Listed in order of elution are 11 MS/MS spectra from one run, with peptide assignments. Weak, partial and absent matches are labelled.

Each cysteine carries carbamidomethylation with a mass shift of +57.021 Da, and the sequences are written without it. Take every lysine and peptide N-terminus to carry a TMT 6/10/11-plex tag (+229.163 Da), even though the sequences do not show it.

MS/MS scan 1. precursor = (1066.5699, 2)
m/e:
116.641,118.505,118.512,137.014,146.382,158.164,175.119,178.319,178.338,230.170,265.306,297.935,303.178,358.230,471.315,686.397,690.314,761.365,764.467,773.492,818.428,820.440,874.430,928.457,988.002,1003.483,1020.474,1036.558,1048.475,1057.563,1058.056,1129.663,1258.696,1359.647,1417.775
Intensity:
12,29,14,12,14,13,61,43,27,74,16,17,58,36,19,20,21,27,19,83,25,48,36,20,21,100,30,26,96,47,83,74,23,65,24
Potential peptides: {"AKDLQDELAGNSEQR": "99%"}
Elemental formula: C83[13C]8H152N24[15N]2O32; Cleavages seen: 7 of 14; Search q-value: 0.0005; Protein: Structural maintenance of chromosomes protein 3 (SMC3, Q9UQE7); Neutral mass: 2131.125 Da
What each peak is:
  175.12 y1
  230.17 whole tag
  303.18 y2
  686.40 b8++
  690.31 y6
  773.49 b3
  874.43 y8
  1003.48 y9
  1057.56 parent-H2O++
  1058.06 parent-NH3++
  1129.66 b6
  1258.70 b7
  1359.65 y12

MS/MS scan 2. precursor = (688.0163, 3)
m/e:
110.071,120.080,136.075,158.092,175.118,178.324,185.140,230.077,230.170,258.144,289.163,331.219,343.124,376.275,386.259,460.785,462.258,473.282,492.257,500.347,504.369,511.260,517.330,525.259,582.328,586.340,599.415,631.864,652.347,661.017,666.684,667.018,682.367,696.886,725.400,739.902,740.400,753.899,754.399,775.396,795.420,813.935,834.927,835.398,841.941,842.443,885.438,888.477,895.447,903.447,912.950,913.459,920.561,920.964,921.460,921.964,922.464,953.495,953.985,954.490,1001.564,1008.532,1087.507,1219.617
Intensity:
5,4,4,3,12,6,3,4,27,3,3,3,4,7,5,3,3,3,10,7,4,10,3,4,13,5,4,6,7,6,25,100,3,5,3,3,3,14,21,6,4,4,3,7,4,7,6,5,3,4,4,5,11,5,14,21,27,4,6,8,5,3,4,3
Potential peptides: {"TMTQKDVEDM[Oxidation]FSR": "90%"}
Elemental formula: C81[13C]8H146N20[15N]2O29S2; Cleavages seen: 6 of 12; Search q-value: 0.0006; Protein: ELAV-like protein 1 (ELAVL1, Q15717); Neutral mass: 2061.027 Da
What each peak is:
  120.08 Imm-F
  158.09 y1-NH3
  175.12 y1
  230.17 whole tag
  331.22 b1
  462.26 b2
  492.26 y4-CH4SO
  582.33 b6++
  631.86 b7++
  666.68 parent-CH4SO+++
  753.90 b9++
  754.40 b9++ isotope
  835.40 y7-CH4SO

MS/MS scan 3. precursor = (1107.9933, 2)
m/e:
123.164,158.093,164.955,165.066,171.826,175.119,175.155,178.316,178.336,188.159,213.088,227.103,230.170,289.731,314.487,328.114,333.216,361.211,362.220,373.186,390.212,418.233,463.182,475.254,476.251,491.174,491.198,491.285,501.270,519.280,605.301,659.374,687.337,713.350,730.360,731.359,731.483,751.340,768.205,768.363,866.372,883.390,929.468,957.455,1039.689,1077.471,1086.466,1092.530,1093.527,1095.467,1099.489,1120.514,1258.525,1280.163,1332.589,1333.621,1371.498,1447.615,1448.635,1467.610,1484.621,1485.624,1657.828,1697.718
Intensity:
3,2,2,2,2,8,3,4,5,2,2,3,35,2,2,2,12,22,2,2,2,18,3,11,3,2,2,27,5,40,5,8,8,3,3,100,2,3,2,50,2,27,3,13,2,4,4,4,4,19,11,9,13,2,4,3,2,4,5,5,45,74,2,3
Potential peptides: {"MGTPDPEYPDDYSQGGTR": "99%"}
Elemental formula: C91[13C]4H140N23[15N]O35S; Cleavages seen: 12 of 17; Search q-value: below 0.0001; Neutral mass: 2213.972 Da
What each peak is:
  158.09 y1-NH3
  175.12 y1
  213.09 int PD
  227.10 int PE
  230.17 whole tag
  328.11 int PDD
  333.22 a1
  361.21 b1
  373.19 y4-NH3
  390.21 y4
  418.23 b2
  491.17 int YPDD
  491.20 y9-NH3++
  491.29 a3
  501.27 b3-H2O
  519.28 b3
  605.30 y6
  713.35 b5-H2O
  731.36 b5
  751.34 y7-NH3
  768.36 y7
  866.37 y8-NH3
  883.39 y8
  957.46 b7
  1077.47 y10-H2O
  1092.53 a8
  1093.53 a8 isotope
  1095.47 y10
  1099.49 parent-NH3++
  1120.51 b8
  1258.53 y11
  1332.59 b10
  1447.62 b11
  1467.61 y13-NH3
  1484.62 y13
  1485.62 y13 isotope
  1697.72 b13

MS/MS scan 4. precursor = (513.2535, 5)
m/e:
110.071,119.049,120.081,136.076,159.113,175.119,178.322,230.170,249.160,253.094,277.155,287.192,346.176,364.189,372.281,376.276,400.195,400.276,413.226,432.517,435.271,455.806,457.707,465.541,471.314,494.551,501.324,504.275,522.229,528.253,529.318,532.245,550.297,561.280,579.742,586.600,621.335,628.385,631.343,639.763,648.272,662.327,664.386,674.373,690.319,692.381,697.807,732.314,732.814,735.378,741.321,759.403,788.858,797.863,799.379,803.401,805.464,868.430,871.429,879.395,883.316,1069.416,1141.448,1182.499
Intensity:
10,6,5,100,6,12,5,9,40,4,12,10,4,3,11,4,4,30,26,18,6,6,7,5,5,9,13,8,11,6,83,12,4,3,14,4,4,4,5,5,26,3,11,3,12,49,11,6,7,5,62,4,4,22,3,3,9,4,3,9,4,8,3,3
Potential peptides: {"GLEYLYLSVHDEDRDDHTR": "99%"}
Elemental formula: C108[13C]4H169N30[15N]O38; Cleavages seen: 16 of 18; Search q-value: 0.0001; Protein: Cytoplasmic dynein 1 light intermediate chain 2 (DYNC1LI2, O43237); Neutral mass: 2561.231 Da
What each peak is:
  110.07 Imm-H
  136.08 Imm-Y
  175.12 y1
  230.17 whole tag
  249.16 int YL-CO
  253.09 int HD
  277.16 int YL
  287.19 b1
  346.18 int YLS-H2O
  364.19 int YLS
  372.28 a2
  400.20 y6++
  400.28 b2
  413.23 y3
  432.52 y10+++
  457.71 y7++
  465.54 y11+++
  494.55 y12+++
  501.32 a3
  522.23 y8++
  528.25 y4
  529.32 b3
  532.25 y13+++
  579.74 y9++
  586.60 y14+++
  639.76 y10-NH3++
  648.27 y10++
  664.39 a4
  674.37 b4-H2O
  692.38 b4
  697.81 y11++
  732.31 y12-H2O++
  732.81 y12-NH3++
  741.32 y12++
  788.86 y13-H2O++
  797.86 y13++
  799.38 y6
  805.46 b5
  879.40 y14++
  1141.45 y9-NH3

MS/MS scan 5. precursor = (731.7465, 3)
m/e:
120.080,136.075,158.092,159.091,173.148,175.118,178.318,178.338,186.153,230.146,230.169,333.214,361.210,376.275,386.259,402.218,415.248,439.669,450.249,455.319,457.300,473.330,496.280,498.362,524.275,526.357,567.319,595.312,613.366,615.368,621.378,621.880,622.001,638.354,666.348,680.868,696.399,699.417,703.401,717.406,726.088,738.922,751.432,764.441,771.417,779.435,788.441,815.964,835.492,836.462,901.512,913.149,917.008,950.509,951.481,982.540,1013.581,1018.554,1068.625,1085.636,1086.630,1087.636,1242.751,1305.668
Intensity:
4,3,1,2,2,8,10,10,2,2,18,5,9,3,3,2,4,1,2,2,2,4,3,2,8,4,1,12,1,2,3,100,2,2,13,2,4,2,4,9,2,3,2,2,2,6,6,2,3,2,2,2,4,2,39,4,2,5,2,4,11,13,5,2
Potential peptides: {"MYAALGDPKAPGLGAFR": "99%"}
Elemental formula: C95[13C]8H163N23[15N]2O25S; Cleavages seen: 12 of 16; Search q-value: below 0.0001; Protein: DNA-dependent protein kinase catalytic subunit (PRKDC, P78527); Neutral mass: 2192.218 Da
What each peak is:
  120.08 Imm-F
  136.08 Imm-Y
  158.09 y1-NH3
  175.12 y1
  230.17 whole tag
  333.21 a1
  361.21 b1
  450.25 y4
  455.32 int PK
  496.28 a2
  524.28 b2
  526.36 int PKA
  567.32 a3
  595.31 b3
  613.37 y10-NH3++
  621.88 y10++
  638.35 a4
  666.35 b4
  703.40 b9++
  717.41 y7
  738.92 b10++
  764.44 y13++
  771.42 y8-NH3
  779.44 b5
  788.44 y8
  815.96 b12++
  835.49 y15++
  836.46 b6
  917.01 y16++
  951.48 b7
  1242.75 y10

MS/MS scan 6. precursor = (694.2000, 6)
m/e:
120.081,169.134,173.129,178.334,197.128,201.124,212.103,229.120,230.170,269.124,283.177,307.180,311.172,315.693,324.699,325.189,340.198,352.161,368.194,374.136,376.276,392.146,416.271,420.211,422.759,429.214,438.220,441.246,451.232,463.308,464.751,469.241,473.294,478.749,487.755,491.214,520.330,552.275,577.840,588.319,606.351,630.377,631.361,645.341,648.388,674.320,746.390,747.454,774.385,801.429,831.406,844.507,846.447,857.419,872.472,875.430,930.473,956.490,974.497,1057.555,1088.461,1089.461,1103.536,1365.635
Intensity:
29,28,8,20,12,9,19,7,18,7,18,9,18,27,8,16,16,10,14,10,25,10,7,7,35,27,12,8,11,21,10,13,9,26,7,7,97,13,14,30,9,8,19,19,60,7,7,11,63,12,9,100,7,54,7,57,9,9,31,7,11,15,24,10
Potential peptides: {"SVGDGETVEFDVVEGEKGAEAANVTGPGGVPVQGSK": "90%"}
Elemental formula: C171[13C]12H294N43[15N]3O63; Cleavages seen: 17 of 35; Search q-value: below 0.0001; Protein: Y-box-binding protein 1 (YBX1, P67809); Neutral mass: 4159.156 Da
What each peak is:
  120.08 Imm-F
  169.13 int VP-CO
  173.13 int TV-CO
  197.13 int VP
  201.12 int TV
  212.10 int GPG
  229.12 int VE
  230.17 whole tag
  269.12 int GPGG
  311.17 int PGGV
  315.69 y4-H2O++
  324.70 y4++
  325.19 int PVQ
  374.14 int EFD-H2O
  376.28 y1
  392.15 int EFD
  416.27 b2
  422.76 y6++
  463.31 y2
  469.24 int PVQGS
  473.29 b3
  491.21 int VEFD
  520.33 y3
  577.84 y10++
  588.32 b4
  606.35 y11++
  630.38 y4-H2O
  631.36 y4-NH3
  645.34 b5
  648.39 y4
  746.39 a6
  747.45 y5
  774.39 b6
  844.51 y6
  857.42 b7-H2O
  875.43 b7
  956.49 b8-H2O
  974.50 b8
  1103.54 b9
  1365.64 b11

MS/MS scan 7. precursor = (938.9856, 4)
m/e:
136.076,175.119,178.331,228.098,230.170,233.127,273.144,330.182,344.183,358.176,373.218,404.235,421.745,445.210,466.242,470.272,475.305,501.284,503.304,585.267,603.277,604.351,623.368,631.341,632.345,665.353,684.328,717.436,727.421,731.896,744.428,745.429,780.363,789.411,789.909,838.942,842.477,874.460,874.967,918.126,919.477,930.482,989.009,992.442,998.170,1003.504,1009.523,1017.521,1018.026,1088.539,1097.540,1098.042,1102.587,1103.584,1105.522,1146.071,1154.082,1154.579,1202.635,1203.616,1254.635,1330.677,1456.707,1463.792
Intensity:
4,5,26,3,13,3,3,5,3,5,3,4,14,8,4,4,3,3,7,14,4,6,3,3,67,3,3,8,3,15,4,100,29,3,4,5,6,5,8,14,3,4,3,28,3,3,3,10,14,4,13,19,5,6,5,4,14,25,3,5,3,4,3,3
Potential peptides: {"SSVELPPYSGTVLCGTQAVDKLPDGQEYQR": "99%"}
Elemental formula: C158[13C]8H264N40[15N]2O54S; Cleavages seen: 20 of 29; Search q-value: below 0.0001; Protein: Ubiquitin carboxyl-terminal hydrolase 10 (USP10, Q14694); Neutral mass: 3751.913 Da
What each peak is:
  136.08 Imm-Y
  175.12 y1
  230.17 whole tag
  358.18 int PPY
  404.24 b2
  445.21 int PPYS
  466.24 y3
  475.31 a3
  503.30 b3
  603.28 int PPYSGT
  604.35 a4
  632.35 b4
  717.44 a5
  727.42 b5-H2O
  731.90 y10++
  745.43 b5
  780.36 y6
  789.41 y11++
  789.91 y11++ isotope
  838.94 y12++
  842.48 b6
  874.46 y13++
  874.97 y13++ isotope
  989.01 y15++
  992.44 y8
  1003.50 y25+++
  1017.52 y16++
  1018.03 y16++ isotope
  1088.54 y17-H2O++
  1097.54 y17++
  1098.04 y17++ isotope
  1102.59 b8
  1103.58 b8 isotope
  1105.52 y9
  1154.08 y18++
  1154.58 y18++ isotope
  1203.62 y19++

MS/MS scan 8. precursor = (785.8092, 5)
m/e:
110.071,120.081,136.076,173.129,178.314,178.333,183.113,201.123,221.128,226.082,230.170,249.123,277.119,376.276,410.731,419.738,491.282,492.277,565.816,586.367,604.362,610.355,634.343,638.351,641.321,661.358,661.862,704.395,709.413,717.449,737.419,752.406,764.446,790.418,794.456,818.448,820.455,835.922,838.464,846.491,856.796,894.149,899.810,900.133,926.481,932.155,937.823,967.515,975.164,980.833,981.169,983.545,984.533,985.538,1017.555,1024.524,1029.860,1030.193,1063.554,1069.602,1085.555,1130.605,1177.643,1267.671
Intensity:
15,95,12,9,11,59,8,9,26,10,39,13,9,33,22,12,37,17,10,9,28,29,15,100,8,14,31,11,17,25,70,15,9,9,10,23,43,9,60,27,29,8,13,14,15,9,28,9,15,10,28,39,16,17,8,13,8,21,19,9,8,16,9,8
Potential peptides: {"GFGFVTFENEDVVEKVCEIHFHEINNK": "99%"}
Elemental formula: C170[13C]12H273N40[15N]3O51S; Cleavages seen: 18 of 26; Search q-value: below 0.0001; Protein: RNA-binding protein Musashi homolog 2 (MSI2, Q96DH6); Neutral mass: 3924.010 Da
What each peak is:
  110.07 Imm-H
  120.08 Imm-F
  173.13 int VT-CO
  183.11 int VT-H2O
  201.12 int VT
  221.13 int TF-CO
  230.17 whole tag
  249.12 int TF
  277.12 int FE
  376.28 y1
  491.28 b3
  492.28 y6++
  565.82 y7++
  604.36 y3
  610.36 a4
  634.34 y8++
  638.35 b4
  717.45 y4
  737.42 b5
  752.41 y14+++
  818.45 y16+++
  820.46 b6-H2O
  838.46 b6
  846.49 y5
  856.80 y17+++
  899.81 y18+++
  937.82 y19+++
  967.52 b7-H2O
  980.83 y20+++
  981.17 y20+++ isotope
  983.55 y6
  985.54 b7
  1029.86 y21+++
  1030.19 y21+++ isotope
  1063.55 y22+++
  1130.61 y7
  1177.64 y15++
  1267.67 y8

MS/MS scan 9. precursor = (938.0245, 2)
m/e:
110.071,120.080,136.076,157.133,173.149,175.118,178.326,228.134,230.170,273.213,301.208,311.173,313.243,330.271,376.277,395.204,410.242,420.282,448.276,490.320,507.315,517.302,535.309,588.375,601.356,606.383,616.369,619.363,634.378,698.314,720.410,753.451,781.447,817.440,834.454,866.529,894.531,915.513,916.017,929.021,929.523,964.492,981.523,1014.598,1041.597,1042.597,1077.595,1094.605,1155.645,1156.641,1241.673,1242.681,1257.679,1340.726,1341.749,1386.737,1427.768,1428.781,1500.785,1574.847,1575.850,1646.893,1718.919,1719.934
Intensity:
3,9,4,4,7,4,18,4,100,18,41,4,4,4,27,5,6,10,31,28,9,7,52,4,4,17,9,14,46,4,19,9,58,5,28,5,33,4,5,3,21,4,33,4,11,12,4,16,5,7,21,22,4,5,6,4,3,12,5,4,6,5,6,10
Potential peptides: {"AFSVFLFNTENK": "99%"}
Elemental formula: C83[13C]8H137N17[15N]2O23; Cleavages seen: 11 of 11; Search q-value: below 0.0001; Protein: Isopentenyl-diphosphate Delta-isomerase 1 (IDI1, Q13907); Neutral mass: 1874.034 Da
What each peak is:
  120.08 Imm-F
  230.17 whole tag
  273.21 a1
  301.21 b1
  376.28 y1
  420.28 a2
  448.28 b2
  490.32 y2
  507.32 a3
  517.30 b3-H2O
  535.31 b3
  601.36 y3-H2O
  606.38 a4
  616.37 b4-H2O
  619.36 y3
  634.38 b4
  720.41 y4
  753.45 a5
  781.45 b5
  834.45 y5
  894.53 b6
  929.02 parent-H2O++
  964.49 y6-NH3
  981.52 y6
  1041.60 b7
  1042.60 b7 isotope
  1094.61 y7
  1155.65 b8
  1156.64 b8 isotope
  1241.67 y8
  1242.68 y8 isotope
  1427.77 y10
  1574.85 y11
  1575.85 y11 isotope

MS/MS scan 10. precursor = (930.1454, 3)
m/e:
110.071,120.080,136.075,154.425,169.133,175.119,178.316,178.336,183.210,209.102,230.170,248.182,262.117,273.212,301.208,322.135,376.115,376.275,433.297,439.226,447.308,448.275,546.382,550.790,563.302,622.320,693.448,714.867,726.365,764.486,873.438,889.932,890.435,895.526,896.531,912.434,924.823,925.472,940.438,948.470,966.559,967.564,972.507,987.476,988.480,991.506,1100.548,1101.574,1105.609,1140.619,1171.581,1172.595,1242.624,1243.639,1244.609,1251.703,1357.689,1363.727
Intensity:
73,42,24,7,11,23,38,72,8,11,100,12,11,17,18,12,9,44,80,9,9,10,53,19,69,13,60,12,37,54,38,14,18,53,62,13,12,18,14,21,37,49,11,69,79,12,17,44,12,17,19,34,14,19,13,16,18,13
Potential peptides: {"AFDYFNLAANAGNSHAMAFLGK": "99%"}
Elemental formula: C122[13C]8H192N30[15N]2O34S; Cleavages seen: 14 of 21; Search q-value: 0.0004; Protein: Protein sel-1 homolog 1 (SEL1L, Q9UBV2); Neutral mass: 2787.414 Da
What each peak is:
  110.07 Imm-H
  120.08 Imm-F
  136.08 Imm-Y
  209.10 int HA
  230.17 whole tag
  262.12 int FN
  273.21 a1
  301.21 b1
  376.28 y1
  433.30 y2
  448.28 b2
  546.38 y3
  563.30 b3
  693.45 y4
  726.37 b4
  764.49 y5
  873.44 b5
  895.53 y6
  966.56 y7
  987.48 b6
  988.48 b6 isotope
  1242.62 b9
  1244.61 y21++

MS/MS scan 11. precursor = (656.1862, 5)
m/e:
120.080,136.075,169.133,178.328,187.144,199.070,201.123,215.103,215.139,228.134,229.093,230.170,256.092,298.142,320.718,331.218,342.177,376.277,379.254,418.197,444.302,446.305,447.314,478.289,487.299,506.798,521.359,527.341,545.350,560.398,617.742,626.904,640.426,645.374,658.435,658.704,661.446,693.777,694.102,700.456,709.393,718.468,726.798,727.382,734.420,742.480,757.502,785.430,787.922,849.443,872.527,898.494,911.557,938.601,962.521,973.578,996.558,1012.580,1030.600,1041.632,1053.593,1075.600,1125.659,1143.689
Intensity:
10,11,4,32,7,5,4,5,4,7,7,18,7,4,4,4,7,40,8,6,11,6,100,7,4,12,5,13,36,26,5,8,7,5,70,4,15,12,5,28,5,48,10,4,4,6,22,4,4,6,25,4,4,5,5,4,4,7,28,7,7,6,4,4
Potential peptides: {"TLTIVDTGIGM[Oxidation]TKADLINNLGTIAK": "50%", "TLTLVDTGIGM[Oxidation]TKADLINNLGTIAK": "50%"}
Neutral mass: 3275.895 Da
What each peak is under the best match:
  187.14 int LT-CO
  215.10 int VD
  215.14 int LT
  228.13 int IN
  229.09 int NN
  230.17 whole tag
  331.22 b1
  342.18 int INN
  376.28 y1
  444.30 b2
  447.31 y2
  527.34 b3-H2O
  545.35 b3
  560.40 y3
  640.43 b4-H2O
  645.37 int TKAD
  658.44 b4
  661.45 y4
  700.46 y5-H2O
  718.47 y5
  757.50 b5
  872.53 b6
  973.58 b7
  996.56 b15++
  1012.58 b8-H2O
  1030.60 b8
  1041.63 y8-H2O
  1143.69 b9

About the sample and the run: Source organism: Homo sapiens. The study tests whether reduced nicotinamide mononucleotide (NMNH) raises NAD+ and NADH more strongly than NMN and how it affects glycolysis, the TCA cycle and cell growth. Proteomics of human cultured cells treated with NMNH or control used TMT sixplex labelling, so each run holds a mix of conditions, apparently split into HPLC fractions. Sample details: material: cultured cells. Proteins were proteolysed with trypsin. Acquired on Orbitrap Fusion Lumos with HCD.